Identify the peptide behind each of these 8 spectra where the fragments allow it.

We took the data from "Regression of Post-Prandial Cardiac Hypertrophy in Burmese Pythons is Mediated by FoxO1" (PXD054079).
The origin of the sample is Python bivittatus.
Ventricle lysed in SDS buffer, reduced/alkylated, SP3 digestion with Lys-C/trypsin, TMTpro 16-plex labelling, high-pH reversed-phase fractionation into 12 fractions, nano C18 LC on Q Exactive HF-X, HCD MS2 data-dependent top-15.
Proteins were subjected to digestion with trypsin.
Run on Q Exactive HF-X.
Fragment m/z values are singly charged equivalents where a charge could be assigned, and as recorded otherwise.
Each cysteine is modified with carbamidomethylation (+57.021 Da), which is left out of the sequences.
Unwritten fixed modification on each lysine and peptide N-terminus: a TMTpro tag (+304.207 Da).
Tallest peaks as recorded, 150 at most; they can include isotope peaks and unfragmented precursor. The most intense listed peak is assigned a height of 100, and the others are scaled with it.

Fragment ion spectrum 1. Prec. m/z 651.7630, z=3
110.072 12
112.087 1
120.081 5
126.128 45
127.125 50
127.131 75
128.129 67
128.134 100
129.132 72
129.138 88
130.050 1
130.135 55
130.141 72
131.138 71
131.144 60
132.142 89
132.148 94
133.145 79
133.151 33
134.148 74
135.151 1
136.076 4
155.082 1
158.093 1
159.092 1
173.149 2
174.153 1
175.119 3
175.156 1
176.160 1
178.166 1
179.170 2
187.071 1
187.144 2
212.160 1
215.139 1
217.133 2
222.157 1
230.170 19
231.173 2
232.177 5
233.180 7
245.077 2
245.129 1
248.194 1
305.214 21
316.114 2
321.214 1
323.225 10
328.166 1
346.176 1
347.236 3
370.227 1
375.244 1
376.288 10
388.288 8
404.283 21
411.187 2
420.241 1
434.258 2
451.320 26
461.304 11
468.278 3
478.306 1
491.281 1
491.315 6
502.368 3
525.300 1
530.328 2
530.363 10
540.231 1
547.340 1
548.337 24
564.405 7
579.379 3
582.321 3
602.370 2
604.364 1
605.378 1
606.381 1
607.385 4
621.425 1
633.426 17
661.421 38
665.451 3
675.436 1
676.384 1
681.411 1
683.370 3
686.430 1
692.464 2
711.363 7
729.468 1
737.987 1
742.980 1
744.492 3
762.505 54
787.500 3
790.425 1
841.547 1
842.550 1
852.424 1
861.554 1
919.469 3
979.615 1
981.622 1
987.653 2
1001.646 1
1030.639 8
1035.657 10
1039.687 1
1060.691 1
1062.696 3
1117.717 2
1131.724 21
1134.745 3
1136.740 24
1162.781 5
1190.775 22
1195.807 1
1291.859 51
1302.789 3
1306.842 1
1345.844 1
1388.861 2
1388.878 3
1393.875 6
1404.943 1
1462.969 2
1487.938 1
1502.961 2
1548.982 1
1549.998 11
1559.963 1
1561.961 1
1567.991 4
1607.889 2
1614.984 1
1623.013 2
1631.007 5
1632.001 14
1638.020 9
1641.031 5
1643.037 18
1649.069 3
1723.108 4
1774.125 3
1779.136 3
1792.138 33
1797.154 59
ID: VSGIPKPTLK picked at isotope +1 (99%)
Molecular formula: C72[13C]21H161N15[15N]6O22; Measured neutral mass: 1952.267 Da (M+1 peak)
Fragment annotation: 126.13 reporter; 127.13 reporter; 127.13 reporter; 128.13 reporter; 128.13 reporter; 129.13 reporter; 129.14 reporter; 130.14 reporter; 130.14 reporter; 131.14 reporter; 131.14 reporter; 132.14 reporter; 132.15 reporter; 133.15 reporter; 133.15 reporter; 134.15 reporter; 135.15 reporter; 305.21 whole tag; 376.29 a1; 404.28 b1; 451.32 y1; 491.32 b2; 530.33 b3-H2O; 548.34 b3; 564.41 y2; 633.43 a4; 661.42 b4; 665.45 y3; 686.43 b8-NH3^2; 744.49 y4-H2O; 762.51 y4; 841.55 PKPTL internal; 842.55 PKPTL internal isotope; 1162.78 a6; 1190.78 b6; 1291.86 y6; 1388.88 b8; 1404.94 y7

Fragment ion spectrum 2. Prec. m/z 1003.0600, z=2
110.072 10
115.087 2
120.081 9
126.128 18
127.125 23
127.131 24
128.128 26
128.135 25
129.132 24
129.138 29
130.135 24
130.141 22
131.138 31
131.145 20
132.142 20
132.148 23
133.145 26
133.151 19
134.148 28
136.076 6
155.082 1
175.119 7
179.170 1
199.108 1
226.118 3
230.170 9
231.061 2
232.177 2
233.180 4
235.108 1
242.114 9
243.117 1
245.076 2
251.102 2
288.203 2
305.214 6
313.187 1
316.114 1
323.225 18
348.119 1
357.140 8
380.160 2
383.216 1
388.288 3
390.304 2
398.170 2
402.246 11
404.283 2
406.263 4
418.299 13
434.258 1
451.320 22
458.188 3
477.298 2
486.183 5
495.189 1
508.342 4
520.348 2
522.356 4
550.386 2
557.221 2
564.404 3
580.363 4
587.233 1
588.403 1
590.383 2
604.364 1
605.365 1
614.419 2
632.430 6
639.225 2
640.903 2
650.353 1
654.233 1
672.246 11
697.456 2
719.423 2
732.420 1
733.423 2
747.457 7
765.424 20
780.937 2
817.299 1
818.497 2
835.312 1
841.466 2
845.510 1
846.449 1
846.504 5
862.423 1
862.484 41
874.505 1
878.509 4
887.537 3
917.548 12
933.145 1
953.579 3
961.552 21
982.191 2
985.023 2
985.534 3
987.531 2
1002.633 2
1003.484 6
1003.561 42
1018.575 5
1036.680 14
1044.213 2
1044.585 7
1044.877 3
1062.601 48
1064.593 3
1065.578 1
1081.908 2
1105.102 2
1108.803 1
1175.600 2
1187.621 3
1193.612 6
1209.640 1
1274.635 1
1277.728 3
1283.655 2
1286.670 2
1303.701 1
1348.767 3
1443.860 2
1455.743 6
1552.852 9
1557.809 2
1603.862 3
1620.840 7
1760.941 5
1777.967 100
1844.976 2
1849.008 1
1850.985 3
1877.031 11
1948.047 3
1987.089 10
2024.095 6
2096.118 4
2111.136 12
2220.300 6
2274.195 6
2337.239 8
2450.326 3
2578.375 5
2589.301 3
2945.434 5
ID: TAIEVVVQMAAAN(+0.98)GIGR (50%); TAIEVVVQ(+0.98)MAAANGIGR (5%)
Localization is not certain.
Measured neutral mass: 2004.105 Da
Fragment annotation, taking the likeliest candidate: 126.13 reporter; 127.13 reporter; 127.13 reporter; 128.13 reporter; 128.14 reporter; 129.13 reporter; 129.14 reporter; 130.14 reporter; 130.14 reporter; 131.14 reporter; 131.15 reporter; 132.14 reporter; 132.15 reporter; 133.15 reporter; 133.15 reporter; 134.15 reporter; 175.12 y1; 305.21 whole tag; 402.25 y4; 406.26 b1; 477.30 b2; 590.38 b3; 719.42 b4; 818.50 b5; 1187.62 y12; 1603.86 b13

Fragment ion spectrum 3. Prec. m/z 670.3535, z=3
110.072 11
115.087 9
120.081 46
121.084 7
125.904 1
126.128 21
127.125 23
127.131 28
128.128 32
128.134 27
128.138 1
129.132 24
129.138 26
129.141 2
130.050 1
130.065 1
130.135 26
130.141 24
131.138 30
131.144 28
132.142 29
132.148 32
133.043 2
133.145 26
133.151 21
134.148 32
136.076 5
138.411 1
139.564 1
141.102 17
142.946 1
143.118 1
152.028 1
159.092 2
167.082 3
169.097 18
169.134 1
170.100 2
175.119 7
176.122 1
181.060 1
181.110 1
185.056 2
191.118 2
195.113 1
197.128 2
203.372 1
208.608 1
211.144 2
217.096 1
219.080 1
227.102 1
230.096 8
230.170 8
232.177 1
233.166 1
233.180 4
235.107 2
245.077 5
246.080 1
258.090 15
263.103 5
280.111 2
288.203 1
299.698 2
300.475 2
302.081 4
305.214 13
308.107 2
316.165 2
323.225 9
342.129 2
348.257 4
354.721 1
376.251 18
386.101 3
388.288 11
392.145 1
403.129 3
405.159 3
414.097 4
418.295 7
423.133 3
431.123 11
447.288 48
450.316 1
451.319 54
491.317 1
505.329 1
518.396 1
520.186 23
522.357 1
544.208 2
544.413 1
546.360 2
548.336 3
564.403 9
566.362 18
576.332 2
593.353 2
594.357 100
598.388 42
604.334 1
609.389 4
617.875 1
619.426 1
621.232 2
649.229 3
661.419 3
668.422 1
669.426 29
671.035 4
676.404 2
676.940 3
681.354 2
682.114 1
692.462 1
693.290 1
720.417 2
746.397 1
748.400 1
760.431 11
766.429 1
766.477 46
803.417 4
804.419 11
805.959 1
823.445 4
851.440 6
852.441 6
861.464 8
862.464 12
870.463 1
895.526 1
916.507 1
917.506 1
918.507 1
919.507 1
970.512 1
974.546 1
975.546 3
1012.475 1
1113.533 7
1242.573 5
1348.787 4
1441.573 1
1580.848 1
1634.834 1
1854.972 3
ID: AAFPCFDEPAFK picked at isotope +1 (99%)
Molecular formula: C82[13C]14H140N16[15N]4O24S; Measured neutral mass: 2008.039 Da (M+1 peak)
Fragment annotation: 120.08 imm(F); 121.08 imm(F) isotope; 126.13 reporter; 127.13 reporter; 127.13 reporter; 128.13 reporter; 128.13 reporter; 128.14 reporter; 129.13 reporter; 129.14 reporter; 129.14 reporter; 130.14 reporter; 130.14 reporter; 131.14 reporter; 131.14 reporter; 132.14 reporter; 132.15 reporter; 133.04 imm(C(cam)); 133.15 reporter; 133.15 reporter; 134.15 reporter; 141.10 PA-CO internal; 169.10 PA internal; 170.10 PA internal isotope; 227.10 EP internal; 230.10 PC-CO internal; 235.11 FD-CO internal; 245.08 DE internal; 246.08 DE internal isotope; 258.09 PC internal; 263.10 FD internal; 280.11 CF-CO internal; 299.70 y2^2; 305.21 whole tag; 308.11 CF internal; 316.17 AFP internal; 342.13 DEP internal; 348.26 a1; 376.25 b1; 392.15 FDE internal; 405.16 FPC internal; 423.13 CFD internal; 447.29 b2; 451.32 y1; 520.19 PCFD internal; 566.36 a3; 594.36 b3; 598.39 y2; 649.23 PCFDE internal; 766.48 y4; 823.45 a5; 851.44 b5; 852.44 b5 isotope; 895.53 y5; 1113.53 b7; 1242.57 b8

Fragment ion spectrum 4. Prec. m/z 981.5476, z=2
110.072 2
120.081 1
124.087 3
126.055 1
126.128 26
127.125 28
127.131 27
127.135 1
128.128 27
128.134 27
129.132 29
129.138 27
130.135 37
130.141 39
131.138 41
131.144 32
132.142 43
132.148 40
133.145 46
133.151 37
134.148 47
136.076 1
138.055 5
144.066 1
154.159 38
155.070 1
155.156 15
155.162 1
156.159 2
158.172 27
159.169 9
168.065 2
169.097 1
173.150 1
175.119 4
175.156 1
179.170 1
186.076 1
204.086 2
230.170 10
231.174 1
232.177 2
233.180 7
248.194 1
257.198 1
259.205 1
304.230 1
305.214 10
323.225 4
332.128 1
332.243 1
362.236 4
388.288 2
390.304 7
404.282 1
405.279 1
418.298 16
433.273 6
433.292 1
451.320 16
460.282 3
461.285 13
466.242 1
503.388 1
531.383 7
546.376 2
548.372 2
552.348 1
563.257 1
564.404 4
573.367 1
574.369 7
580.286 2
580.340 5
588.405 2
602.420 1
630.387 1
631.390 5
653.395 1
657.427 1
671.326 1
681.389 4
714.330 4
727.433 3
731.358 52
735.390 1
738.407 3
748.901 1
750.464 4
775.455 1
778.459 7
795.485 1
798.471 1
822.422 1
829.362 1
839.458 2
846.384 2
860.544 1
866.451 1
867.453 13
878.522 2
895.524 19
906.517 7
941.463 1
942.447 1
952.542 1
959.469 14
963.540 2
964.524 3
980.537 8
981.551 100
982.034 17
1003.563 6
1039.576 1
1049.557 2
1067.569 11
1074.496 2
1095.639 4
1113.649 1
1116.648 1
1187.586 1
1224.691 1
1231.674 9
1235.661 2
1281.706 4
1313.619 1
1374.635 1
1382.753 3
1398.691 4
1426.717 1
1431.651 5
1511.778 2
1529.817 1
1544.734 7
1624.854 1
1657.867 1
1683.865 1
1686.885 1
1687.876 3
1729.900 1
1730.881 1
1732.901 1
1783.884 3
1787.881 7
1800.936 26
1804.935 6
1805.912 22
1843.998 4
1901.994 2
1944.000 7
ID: GAFTGEISPAM(+31.99)IK (90%)
Molecular formula: C75[13C]14H146N16[15N]4O26S; Measured neutral mass: 1961.081 Da
Fragment annotation: 120.08 imm(F); 126.13 reporter; 127.13 reporter; 127.13 reporter; 127.14 reporter; 128.13 reporter; 128.13 reporter; 129.13 reporter; 129.14 reporter; 130.14 reporter; 130.14 reporter; 131.14 reporter; 131.14 reporter; 132.14 reporter; 132.15 reporter; 133.15 reporter; 133.15 reporter; 134.15 reporter; 305.21 whole tag; 332.13 PAM(+31.99) internal; 362.24 b1; 405.28 a2; 433.27 b2; 451.32 y1; 552.35 a3; 564.40 y2; 580.34 b3; 653.40 a4; 681.39 b4; 727.43 y3; 738.41 b5; 798.47 y4; 839.46 a6; 867.45 b6; 895.52 y5; 981.55 precursor^2; 1039.58 a8; 1049.56 b8-H2O; 1067.57 b8; 1095.64 y7; 1224.69 y8; 1235.66 b10; 1281.71 y9; 1382.75 y10; 1398.69 b11; 1511.78 b12; 1529.82 y11

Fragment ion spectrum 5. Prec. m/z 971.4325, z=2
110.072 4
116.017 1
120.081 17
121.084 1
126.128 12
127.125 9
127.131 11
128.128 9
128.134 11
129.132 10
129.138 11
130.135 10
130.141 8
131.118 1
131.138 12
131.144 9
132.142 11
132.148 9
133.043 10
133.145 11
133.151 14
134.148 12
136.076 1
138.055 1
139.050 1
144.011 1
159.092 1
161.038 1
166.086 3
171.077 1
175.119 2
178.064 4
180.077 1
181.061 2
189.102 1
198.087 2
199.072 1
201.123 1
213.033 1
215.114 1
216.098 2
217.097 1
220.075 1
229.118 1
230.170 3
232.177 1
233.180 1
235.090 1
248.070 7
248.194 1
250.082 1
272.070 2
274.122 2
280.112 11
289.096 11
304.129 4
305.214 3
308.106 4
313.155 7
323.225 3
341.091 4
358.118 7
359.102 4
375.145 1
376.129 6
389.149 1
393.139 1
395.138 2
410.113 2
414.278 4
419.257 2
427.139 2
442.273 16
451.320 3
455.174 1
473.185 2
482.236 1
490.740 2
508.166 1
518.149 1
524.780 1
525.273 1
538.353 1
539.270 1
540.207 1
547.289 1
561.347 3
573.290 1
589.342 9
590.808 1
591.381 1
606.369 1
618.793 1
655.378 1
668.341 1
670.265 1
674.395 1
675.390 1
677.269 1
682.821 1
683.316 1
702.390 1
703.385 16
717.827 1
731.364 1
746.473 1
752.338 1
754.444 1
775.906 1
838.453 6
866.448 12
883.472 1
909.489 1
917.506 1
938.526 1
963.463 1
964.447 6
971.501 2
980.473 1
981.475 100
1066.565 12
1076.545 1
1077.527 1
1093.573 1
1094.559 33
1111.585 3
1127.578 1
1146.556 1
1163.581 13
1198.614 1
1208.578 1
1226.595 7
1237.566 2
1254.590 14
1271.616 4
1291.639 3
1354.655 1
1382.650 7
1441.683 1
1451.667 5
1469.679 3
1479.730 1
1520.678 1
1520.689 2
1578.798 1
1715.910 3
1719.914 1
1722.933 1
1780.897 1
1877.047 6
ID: HFNYDICQSCFF (99%)
Molecular formula: C82[13C]7H121N19[15N]2O24S2; Measured neutral mass: 1940.850 Da; Cleavage: one end was not made by the enzyme
Fragment annotation: 110.07 imm(H); 120.08 imm(F); 121.08 imm(F) isotope; 126.13 reporter; 127.13 reporter; 127.13 reporter; 128.13 reporter; 128.13 reporter; 129.13 reporter; 129.14 reporter; 130.14 reporter; 130.14 reporter; 131.14 reporter; 131.14 reporter; 132.14 reporter; 132.15 reporter; 133.04 imm(C(cam)); 133.15 reporter; 133.15 reporter; 134.15 reporter; 136.08 imm(Y); 166.09 y1; 198.09 QS-H2O internal; 201.12 DI-CO internal; 216.10 QS internal; 220.08 SC-CO internal; 229.12 DI internal; 248.07 SC internal; 274.12 IC internal; 280.11 CF-CO internal; 289.10 CQ internal; 305.21 whole tag; 308.11 CF internal; 313.16 y2; 358.12 CQS-H2O internal; 376.13 CQS internal; 389.15 DIC internal; 393.14 NYD internal; 395.14 SCF internal; 414.28 a1; 442.27 b1; 455.17 y3-H2O; 473.19 y3; 539.27 b6-NH3^2; 540.21 FNYD internal; 561.35 a2; 589.34 b2; 618.79 b7-H2O^2; 670.27 y5-H2O; 675.39 a3; 682.82 b8-H2O^2; 703.39 b3; 838.45 a4; 866.45 b4; 963.46 b5-H2O; 964.45 b5-NH3; 981.48 b5; 1066.57 a6; 1076.55 b6-H2O; 1077.53 b6-NH3; 1094.56 b6; 1226.60 a7; 1237.57 b7-NH3; 1254.59 b7; 1354.66 a8; 1382.65 b8; 1441.68 a9; 1451.67 b9-H2O; 1469.68 b9

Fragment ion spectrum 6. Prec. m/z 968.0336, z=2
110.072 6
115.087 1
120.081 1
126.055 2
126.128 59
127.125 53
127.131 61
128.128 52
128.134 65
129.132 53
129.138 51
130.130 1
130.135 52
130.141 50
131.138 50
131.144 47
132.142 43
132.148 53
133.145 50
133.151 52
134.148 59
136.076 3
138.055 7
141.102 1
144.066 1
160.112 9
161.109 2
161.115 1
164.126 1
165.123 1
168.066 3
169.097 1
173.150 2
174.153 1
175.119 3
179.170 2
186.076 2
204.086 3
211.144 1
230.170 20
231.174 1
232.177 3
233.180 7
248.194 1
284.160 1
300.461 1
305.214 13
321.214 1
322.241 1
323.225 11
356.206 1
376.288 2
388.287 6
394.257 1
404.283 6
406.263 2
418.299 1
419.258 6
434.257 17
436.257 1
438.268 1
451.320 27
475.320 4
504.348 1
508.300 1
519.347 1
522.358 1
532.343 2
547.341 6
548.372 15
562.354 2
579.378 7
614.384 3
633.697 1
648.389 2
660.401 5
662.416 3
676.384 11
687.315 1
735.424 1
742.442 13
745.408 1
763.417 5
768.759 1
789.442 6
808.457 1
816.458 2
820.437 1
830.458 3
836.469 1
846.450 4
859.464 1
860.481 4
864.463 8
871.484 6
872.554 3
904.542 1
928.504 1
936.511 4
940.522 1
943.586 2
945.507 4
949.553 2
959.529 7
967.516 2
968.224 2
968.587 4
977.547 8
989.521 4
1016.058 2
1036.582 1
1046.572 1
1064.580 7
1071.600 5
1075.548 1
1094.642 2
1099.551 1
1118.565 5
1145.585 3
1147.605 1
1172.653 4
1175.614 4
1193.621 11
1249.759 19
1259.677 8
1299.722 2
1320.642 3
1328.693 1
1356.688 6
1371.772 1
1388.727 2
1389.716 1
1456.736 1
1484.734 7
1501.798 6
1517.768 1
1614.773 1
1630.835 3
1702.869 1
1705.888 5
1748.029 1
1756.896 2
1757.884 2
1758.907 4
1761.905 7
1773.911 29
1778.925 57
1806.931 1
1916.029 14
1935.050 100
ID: ELESTLSQ(+0.98)YQK (99%)
Molecular formula: C73[13C]14H141N15[15N]4O29; Measured neutral mass: 1934.053 Da
Fragment annotation: 126.13 reporter; 127.13 reporter; 127.13 reporter; 128.13 reporter; 128.13 reporter; 129.13 reporter; 129.14 reporter; 130.13 reporter; 130.14 reporter; 130.14 reporter; 131.14 reporter; 131.14 reporter; 132.14 reporter; 132.15 reporter; 133.15 reporter; 133.15 reporter; 134.15 reporter; 136.08 imm(Y); 305.21 whole tag; 406.26 a1; 434.26 b1; 451.32 y1; 519.35 a2; 547.34 b2; 562.35 y2-NH3; 579.38 y2; 648.39 a3; 676.38 b3; 735.42 a4; 742.44 y3; 745.41 b4-H2O; 763.42 b4; 836.47 a5; 846.45 b5-H2O; 864.46 b5; 871.48 y4; 949.55 a6; 977.55 b6; 1036.58 a7; 1046.57 b7-H2O; 1064.58 b7; 1071.60 y6; 1172.65 y7; 1175.61 b8-H2O; 1193.62 b8; 1259.68 y8; 1328.69 a9; 1356.69 b9; 1388.73 y9; 1484.73 b10; 1501.80 y10; 1935.05 precursor

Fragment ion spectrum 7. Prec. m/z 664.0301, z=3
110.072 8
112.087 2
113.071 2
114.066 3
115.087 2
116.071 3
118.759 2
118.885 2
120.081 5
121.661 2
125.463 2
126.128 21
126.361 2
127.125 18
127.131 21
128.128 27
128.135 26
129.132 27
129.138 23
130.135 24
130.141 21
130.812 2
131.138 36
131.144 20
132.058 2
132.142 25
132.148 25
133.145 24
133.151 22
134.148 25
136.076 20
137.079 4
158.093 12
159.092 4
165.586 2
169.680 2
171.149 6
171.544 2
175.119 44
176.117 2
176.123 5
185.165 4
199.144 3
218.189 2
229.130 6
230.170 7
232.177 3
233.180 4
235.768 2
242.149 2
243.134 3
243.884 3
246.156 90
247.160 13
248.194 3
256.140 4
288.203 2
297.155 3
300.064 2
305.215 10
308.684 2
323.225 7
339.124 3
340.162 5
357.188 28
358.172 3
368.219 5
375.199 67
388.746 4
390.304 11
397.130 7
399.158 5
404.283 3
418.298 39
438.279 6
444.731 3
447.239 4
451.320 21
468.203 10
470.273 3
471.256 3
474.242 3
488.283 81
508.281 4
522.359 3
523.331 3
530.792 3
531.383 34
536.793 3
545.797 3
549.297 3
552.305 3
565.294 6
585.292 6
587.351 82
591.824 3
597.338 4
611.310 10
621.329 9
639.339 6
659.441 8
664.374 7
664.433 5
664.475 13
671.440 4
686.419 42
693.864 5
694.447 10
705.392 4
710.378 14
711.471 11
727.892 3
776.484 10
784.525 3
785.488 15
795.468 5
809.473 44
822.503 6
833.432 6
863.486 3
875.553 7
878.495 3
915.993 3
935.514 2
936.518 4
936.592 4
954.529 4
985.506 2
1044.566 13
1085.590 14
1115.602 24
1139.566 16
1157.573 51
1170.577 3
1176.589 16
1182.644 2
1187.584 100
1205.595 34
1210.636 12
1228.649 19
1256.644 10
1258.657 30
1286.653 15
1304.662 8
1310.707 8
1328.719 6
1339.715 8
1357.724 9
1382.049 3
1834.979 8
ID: LLYDSGLDVVVLEAR plus an aluminium ion in place of three protons (+23.958 Da), site not determined (90%)
Measured neutral mass: 1989.068 Da
Fragment annotation: 112.09 imm(R-NH3); 126.13 reporter; 127.13 reporter; 127.13 reporter; 128.13 reporter; 128.14 reporter; 129.13 reporter; 129.14 reporter; 130.14 reporter; 130.14 reporter; 131.14 reporter; 131.14 reporter; 132.14 reporter; 132.15 reporter; 133.15 reporter; 133.15 reporter; 134.15 reporter; 136.08 imm(Y); 137.08 imm(Y) isotope; 158.09 y1-NH3; 171.15 VV-CO internal; 175.12 y1; 176.12 y1 isotope; 199.14 VV internal; 229.13 y2-NH3; 243.13 LE internal; 246.16 y2; 247.16 y2 isotope; 305.22 whole tag; 357.19 y3-H2O; 358.17 y3-NH3; 375.20 y3; 390.30 a1; 397.13 D(+23.96)SGL internal; 418.30 b1; 470.27 y4-H2O; 471.26 y4-NH3; 488.28 y4; 531.38 b2; 587.35 y5; 686.42 y6; 694.45 b3; 785.49 y7; 833.43 b4; 1187.58 b8-H2O; 1205.60 b8; 1286.65 b9-H2O; 1304.66 b9

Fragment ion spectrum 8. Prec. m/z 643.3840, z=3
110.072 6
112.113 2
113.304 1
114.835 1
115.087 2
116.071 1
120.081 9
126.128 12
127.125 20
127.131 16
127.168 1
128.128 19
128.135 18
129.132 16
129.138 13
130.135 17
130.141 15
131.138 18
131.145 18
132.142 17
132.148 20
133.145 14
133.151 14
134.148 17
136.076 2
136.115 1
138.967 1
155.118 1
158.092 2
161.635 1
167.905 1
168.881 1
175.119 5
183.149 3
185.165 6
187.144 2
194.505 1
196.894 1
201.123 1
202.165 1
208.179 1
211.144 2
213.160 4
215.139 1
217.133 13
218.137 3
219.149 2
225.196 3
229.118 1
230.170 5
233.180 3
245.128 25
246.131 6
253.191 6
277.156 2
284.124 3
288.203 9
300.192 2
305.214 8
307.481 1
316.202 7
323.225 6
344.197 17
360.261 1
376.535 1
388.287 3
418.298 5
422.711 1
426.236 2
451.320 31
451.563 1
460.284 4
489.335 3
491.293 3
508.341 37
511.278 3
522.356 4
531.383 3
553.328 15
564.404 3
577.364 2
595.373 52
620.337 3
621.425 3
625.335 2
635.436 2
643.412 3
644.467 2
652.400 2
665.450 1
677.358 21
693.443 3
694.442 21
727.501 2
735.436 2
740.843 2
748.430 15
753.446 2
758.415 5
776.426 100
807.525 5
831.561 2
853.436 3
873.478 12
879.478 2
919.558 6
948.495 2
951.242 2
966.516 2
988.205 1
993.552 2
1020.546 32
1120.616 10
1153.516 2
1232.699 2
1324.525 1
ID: WEGVPFVLVSGK picked at isotope +2 (99%)
Molecular formula: C80[13C]14H146N16[15N]4O22; Measured neutral mass: 1927.130 Da (M+2 peak)
Fragment annotation: 120.08 imm(F); 126.13 reporter; 127.13 reporter; 127.13 reporter; 128.13 reporter; 128.14 reporter; 129.13 reporter; 129.14 reporter; 130.14 reporter; 130.14 reporter; 131.14 reporter; 131.15 reporter; 132.14 reporter; 132.15 reporter; 133.15 reporter; 133.15 reporter; 134.15 reporter; 185.17 VL-CO internal; 213.16 VL internal; 217.13 PF-CO internal; 218.14 PF-CO internal isotope; 245.13 PF internal; 246.13 PF internal isotope; 300.19 LVS internal; 305.21 whole tag; 344.20 VPF internal; 451.32 y1; 491.29 b1; 508.34 y2; 577.36 y3-H2O; 595.37 y3; 620.34 b2; 677.36 b3; 694.44 y4; 748.43 a4; 758.42 b4-H2O; 776.43 b4; 807.53 y5; 873.48 b5; 1020.55 b6; 1232.70 b8